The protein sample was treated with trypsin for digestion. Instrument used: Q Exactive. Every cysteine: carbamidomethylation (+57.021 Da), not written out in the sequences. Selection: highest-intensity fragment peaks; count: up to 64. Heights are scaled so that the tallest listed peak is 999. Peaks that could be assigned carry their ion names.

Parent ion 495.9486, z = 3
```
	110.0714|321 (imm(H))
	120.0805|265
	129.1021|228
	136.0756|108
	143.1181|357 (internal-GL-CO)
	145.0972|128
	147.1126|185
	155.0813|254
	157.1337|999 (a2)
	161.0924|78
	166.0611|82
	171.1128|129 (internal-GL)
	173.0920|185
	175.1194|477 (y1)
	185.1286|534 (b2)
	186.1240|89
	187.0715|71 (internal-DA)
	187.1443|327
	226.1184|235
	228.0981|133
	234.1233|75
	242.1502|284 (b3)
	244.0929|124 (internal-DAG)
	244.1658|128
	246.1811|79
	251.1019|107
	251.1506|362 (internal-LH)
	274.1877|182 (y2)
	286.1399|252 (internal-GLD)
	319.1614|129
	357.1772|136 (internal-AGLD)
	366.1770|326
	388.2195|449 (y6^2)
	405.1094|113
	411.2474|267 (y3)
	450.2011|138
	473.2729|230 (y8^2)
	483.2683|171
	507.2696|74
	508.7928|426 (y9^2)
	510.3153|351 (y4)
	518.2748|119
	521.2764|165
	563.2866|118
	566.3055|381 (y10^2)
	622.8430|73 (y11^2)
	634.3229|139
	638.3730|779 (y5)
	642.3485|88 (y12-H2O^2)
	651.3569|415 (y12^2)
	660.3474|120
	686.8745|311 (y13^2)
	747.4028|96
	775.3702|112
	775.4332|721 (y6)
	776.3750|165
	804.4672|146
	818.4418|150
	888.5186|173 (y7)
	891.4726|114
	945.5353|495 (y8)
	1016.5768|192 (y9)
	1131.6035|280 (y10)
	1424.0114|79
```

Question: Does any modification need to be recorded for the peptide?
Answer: No, none to report.

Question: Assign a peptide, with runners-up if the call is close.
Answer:
  LAGLDAGLHQVHVR: 99%